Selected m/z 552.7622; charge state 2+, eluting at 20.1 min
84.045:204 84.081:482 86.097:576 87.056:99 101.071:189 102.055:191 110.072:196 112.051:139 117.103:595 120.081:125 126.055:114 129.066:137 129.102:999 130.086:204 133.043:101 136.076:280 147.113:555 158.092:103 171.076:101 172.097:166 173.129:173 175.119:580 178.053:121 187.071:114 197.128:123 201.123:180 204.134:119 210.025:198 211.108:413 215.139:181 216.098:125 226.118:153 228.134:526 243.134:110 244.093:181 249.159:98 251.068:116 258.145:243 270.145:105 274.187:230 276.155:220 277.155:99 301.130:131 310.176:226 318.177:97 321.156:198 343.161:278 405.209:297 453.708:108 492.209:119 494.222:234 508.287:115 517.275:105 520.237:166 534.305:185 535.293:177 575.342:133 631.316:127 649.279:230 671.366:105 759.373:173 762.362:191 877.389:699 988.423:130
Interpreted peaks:
147.113	y1
318.177	y3
405.209	y4
520.237	y5
649.279	y6
762.362	y7
877.389	y8
228.134	b2
343.161	b3
129.102	y1-H2O
130.086	y1-NH3
988.423	y9-NH3
494.222	y9-H2O++
211.108	b2-NH3
84.045	Imm-E-H2O
84.081	Imm-K-NH3
86.097	Imm-L/I
87.056	Imm-N
101.071	Imm-Q
102.055	Imm-E
Proposed peptide: VQDIEDSGNK [99%]
Modified residues: none
Calculated monoisotopic mass: 1103.5095 Da
Precursor error: +0.3 ppm
Share of listed intensity explained: 48%
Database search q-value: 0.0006

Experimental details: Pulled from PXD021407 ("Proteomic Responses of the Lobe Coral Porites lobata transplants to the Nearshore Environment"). The material is from Porites lobata. Experimental condition: material: coral fragment; extract: host S9 post-mitochondrial protein fraction, tryptic digest. Peptides were produced with trypsin as the protease. Note that the data were acquired on Q Exactive with HCD fragmentation.